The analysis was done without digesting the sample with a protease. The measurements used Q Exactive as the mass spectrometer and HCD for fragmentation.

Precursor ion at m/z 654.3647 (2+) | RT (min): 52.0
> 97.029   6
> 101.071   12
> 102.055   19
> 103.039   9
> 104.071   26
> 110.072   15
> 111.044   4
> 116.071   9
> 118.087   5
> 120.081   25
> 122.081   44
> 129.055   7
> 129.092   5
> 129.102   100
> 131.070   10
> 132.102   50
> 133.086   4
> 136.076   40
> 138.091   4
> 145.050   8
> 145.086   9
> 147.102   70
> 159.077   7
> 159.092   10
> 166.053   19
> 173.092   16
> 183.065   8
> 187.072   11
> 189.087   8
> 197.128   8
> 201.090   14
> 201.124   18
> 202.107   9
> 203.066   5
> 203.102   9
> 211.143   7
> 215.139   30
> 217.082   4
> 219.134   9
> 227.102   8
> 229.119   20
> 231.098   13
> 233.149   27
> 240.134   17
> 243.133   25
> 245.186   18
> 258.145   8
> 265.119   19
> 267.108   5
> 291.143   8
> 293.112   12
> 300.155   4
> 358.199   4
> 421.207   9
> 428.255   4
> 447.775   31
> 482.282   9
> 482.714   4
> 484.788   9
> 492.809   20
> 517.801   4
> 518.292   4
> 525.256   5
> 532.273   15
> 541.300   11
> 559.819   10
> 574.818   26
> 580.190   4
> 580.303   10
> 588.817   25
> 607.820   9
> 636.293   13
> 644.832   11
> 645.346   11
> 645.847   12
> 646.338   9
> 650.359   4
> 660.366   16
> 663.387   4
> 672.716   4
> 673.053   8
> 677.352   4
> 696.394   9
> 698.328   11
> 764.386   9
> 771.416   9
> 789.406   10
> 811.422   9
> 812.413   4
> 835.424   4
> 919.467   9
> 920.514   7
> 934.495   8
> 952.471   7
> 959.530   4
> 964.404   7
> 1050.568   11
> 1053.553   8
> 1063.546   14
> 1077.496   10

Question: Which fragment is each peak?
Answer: y1 +L (132.102), y2 +I (245.186), y9 (1050.568), b2 +KE (258.145), b3 +Y (421.207), b5 +SQ (636.293), b6 +K (764.386), b7 +A (835.424), b8 +V (934.495), b9 +E (1063.546), b9 2+ (532.273), b10 2+ +I (588.817), b2-H2O (240.134), b10-NH3 2+ (580.303), p-H2O 2+ (645.346), p-NH3 2+ (645.847), AVE internal (300.155), imm. Q (101.071), imm. E (102.055), imm. Y (136.076)

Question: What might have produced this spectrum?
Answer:
1) KEYSQKAVEIL | 99%

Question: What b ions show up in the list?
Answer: b2, b3, b5, b6, b7, b8, b9 and b10.

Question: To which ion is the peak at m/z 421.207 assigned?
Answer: The peak at m/z 421.207 is assigned to b3, which represents the first 3 residues (KEY), charge 1+.

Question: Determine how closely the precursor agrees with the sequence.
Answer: The expected m/z is 654.3639, making the error +1.2 ppm.

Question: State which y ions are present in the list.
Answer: y1, y2 and y9.